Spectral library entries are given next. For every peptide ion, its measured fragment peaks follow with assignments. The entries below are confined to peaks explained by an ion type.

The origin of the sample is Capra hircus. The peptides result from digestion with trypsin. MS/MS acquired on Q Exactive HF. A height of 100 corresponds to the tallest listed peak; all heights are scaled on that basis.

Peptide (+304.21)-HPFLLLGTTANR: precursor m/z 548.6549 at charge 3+
<peaks>
- 110.071 / 55 = imm. H
- 112.087 / 6 = imm. R-NH3
- 158.093 / 9 = y1-NH3+
- 175.119 / 32 = y1+
- 221.637 / 33 = b1++
- 231.126 / 7 = y4++
- 270.164 / 24 = b2++
- 272.136 / 11 = y2-NH3+
- 305.209 / 31 = tag ion
- 343.699 / 38 = b3++
- 358.214 / 14 = int PFL
- 400.239 / 17 = b4++
- 414.273 / 31 = a1+
- 442.267 / 100 = b1+
- 562.302 / 7 = y5+
- 601.306 / 6 = y6-H2O+
- 619.316 / 43 = y6+
- 732.398 / 37 = y7+
- 845.484 / 24 = y8+
- 958.569 / 17 = y9+
- 1105.640 / 8 = y10+
</peaks>
Match confidence: 99%

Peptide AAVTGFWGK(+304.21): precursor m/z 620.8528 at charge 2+
<peaks>
- 143.082 / 43 = b2+
- 159.077 / 8 = int TG
- 159.092 / 44 = imm. W
- 171.113 / 5 = int AV
- 173.129 / 10 = int VT-CO
- 177.102 / 8 = int GF-CO
- 183.113 / 8 = int VT-H2O
- 201.124 / 28 = int VT
- 205.097 / 4 = int GF
- 242.151 / 17 = b3+
- 306.145 / 14 = int TGF
- 343.199 / 6 = b4+
- 382.211 / 4 = b5-H2O+
- 451.315 / 30 = y1+
- 508.337 / 100 = y2+
- 694.416 / 56 = y3+
- 841.480 / 11 = y4+
- 898.507 / 18 = y5+
- 999.552 / 12 = y6+
</peaks>
Match confidence: 99%

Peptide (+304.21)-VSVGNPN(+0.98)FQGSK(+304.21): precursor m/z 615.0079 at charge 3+
<peaks>
- 101.071 / 26 = imm. Q
- 129.102 / 7 = int VG-CO
- 157.097 / 8 = int VG
- 213.087 / 70 = int PN(+0.98)
- 305.209 / 40 = tag ion
- 353.212 / 23 = y4-H2O++
- 360.156 / 16 = int PN(+0.98)F
- 376.284 / 16 = a1+
- 404.278 / 100 = b1+
- 451.315 / 43 = y1+
- 473.300 / 35 = b2-H2O+
- 488.215 / 12 = int PN(+0.98)FQ
- 491.311 / 53 = b2+
- 538.350 / 23 = y2+
- 541.792 / 19 = y7++
- 562.383 / 9 = a3+
- 572.369 / 19 = b3-H2O+
- 590.377 / 25 = b3+
- 595.368 / 73 = y3+
- 647.400 / 49 = b4+
- 705.418 / 11 = y4-H2O+
- 706.401 / 34 = y4-NH3+
- 723.427 / 17 = y4+
- 733.449 / 14 = a5+
- 744.421 / 8 = b5-NH3+
- 761.443 / 88 = b5+
- 870.498 / 16 = y5+
- 973.524 / 11 = b7+
- 985.518 / 9 = y6+
</peaks>
Match confidence: 99%

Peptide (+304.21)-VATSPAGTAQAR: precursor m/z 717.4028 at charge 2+
<peaks>
- 101.072 / 4 = imm. Q
- 158.092 / 9 = y1-NH3+
- 175.119 / 36 = y1+
- 246.157 / 7 = y2+
- 327.167 / 6 = int PAGT
- 357.188 / 5 = y3-NH3+
- 376.283 / 16 = a1+
- 386.212 / 5 = y8++
- 404.276 / 68 = b1+
- 445.253 / 5 = y4+
- 475.313 / 22 = b2+
- 526.260 / 5 = int PAGTAQ
- 558.353 / 8 = b3-H2O+
- 576.359 / 6 = b3+
- 586.283 / 5 = y6-NH3+
- 603.320 / 13 = y6+
- 645.383 / 5 = b4-H2O+
- 663.397 / 6 = b4+
- 674.355 / 11 = y7+
- 754.383 / 17 = y8-NH3+
- 771.409 / 45 = y8+
- 840.446 / 5 = y9-H2O+
- 858.440 / 26 = y9+
- 959.487 / 36 = y10+
- 1030.528 / 100 = y11+
</peaks>
Match confidence: 99%